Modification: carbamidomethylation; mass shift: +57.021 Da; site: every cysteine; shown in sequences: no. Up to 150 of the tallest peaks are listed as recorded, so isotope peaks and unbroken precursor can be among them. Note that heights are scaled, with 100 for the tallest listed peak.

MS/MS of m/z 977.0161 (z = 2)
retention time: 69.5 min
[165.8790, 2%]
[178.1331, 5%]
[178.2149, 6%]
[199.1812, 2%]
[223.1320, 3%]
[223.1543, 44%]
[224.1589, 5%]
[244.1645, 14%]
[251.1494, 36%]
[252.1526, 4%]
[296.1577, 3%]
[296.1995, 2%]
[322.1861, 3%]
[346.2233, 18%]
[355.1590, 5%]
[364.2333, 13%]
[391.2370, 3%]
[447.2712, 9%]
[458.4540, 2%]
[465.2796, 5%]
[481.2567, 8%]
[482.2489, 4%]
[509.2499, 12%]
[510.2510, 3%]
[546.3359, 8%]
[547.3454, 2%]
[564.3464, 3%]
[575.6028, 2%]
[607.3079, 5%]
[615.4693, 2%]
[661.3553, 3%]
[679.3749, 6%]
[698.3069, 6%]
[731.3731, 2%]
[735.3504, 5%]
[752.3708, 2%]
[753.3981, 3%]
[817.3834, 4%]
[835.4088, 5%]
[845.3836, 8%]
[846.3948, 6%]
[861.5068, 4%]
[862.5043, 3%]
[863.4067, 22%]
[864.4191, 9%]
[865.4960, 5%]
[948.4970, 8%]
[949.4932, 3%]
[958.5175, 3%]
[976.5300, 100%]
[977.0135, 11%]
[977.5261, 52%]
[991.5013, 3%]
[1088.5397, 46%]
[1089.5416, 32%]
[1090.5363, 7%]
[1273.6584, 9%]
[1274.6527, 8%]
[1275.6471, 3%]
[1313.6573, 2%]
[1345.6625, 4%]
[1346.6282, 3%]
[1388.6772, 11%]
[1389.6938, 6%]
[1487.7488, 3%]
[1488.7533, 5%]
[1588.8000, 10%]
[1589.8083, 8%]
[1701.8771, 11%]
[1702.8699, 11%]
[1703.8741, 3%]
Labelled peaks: 244.1645 [y(2)], 391.2370 [y(3)], 607.3079 [y(5)], 1088.5397 [y(9)], 1273.6584 [y(11)], 1388.6772 [y(12)], 1487.7488 [y(13)], 1588.8000 [y(14)], 1701.8771 [y(15)], 251.1494 [b(2)], 364.2333 [b(3)], 465.2796 [b(4)], 564.3464 [b(5)], 679.3749 [b(6)], 346.2233 [b(3)-H2O], 447.2712 [b(4)-H2O], 546.3359 [b(5)-H2O], 223.1543 [a(2)], 296.1577 [int PPT], 224.1589 [a(2) iso1], 252.1526 [b(2) iso1], 1089.5416 [y(9) iso1], 1090.5363 [y(9) iso2], 1274.6527 [y(11) iso1], 1275.6471 [y(11) iso2], 1488.7533 [y(13) iso1], 1589.8083 [y(14) iso1], 1702.8699 [y(15) iso1], 1703.8741 [y(15) iso2]
Call: HIITVDGKPPTWSEFPK at M+1 (0.90)
Mods: none | Calculated monoisotopic mass: 1951.0203 Da | Backbone bonds with an ion: 9 of 16 | Measured neutral mass: 1952.018 Da (M+1 peak)

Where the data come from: Source species: Homo sapiens. The sample: material: retinal pigment epithelium, organelle-enriched fraction; clinical group: no AMD (Minnesota Grading System stage 1). The proteins underwent trypsin digestion. The peptides were measured on Orbitrap Fusion Lumos.